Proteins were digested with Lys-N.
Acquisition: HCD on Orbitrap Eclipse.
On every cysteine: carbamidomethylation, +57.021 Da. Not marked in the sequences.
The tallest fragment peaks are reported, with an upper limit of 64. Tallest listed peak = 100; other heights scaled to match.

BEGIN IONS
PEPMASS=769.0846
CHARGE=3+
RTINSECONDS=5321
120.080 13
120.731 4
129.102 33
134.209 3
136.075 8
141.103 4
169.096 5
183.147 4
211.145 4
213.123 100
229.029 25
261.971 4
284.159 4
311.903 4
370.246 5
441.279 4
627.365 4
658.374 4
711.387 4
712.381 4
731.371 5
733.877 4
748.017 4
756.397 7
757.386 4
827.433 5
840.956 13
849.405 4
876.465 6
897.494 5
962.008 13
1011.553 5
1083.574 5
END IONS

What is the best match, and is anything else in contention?
- KAAVAWEAGKPLSIEEIEVAPP - confident, 99%

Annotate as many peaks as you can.
213.123: y2; 284.159: y3; 1083.574: y10; 711.387: y13(2+); 370.246: b4; 441.279: b5; 627.365: b6; 756.397: b7; 827.433: b8; 840.956: b16(2+); 897.494: b17(2+); 962.008: b18(2+); 1011.553: b19(2+); 141.103: int AP-28; 169.096: int AP; 183.147: int PL-28; 211.145: int PL

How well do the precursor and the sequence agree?
Since the calculated m/z is 769.0861, the error works out to -2.0 ppm.

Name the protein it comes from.
Alcohol dehydrogenase class-3 (ADH5, P11766), residues 9 to 30.

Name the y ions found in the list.
y2, y3, y10 and y13.